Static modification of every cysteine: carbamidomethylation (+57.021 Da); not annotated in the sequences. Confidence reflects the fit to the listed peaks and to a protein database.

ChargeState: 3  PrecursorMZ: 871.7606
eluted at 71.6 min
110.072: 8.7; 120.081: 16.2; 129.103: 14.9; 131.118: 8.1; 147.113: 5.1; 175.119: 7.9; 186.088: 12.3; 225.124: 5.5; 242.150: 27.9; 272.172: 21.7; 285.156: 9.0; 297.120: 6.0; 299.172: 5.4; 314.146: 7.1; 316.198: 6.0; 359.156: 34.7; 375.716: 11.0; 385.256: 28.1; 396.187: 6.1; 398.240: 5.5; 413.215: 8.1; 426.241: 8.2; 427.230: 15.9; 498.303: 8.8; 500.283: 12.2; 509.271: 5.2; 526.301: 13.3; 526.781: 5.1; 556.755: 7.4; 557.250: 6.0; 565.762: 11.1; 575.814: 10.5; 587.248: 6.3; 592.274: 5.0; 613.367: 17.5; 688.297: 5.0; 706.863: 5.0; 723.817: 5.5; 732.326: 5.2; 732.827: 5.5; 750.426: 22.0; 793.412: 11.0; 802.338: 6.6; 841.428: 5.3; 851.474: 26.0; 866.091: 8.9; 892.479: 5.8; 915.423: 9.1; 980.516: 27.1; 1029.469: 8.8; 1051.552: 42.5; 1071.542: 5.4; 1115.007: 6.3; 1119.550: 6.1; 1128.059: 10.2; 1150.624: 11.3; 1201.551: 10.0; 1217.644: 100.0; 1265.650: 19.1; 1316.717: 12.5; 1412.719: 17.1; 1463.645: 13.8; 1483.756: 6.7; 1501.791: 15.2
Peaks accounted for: no assignments
Peptide call: unknown
Observed mass: 2612.260 Da

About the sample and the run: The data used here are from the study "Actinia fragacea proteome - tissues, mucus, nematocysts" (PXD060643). The sample was sourced from Actinia fragacea. Sample details: extract: SDT buffer protein extract, trypsin digest. The proteins were cleaved with trypsin. For these measurements the instrument was Q Exactive HF and fragmentation was done by HCD.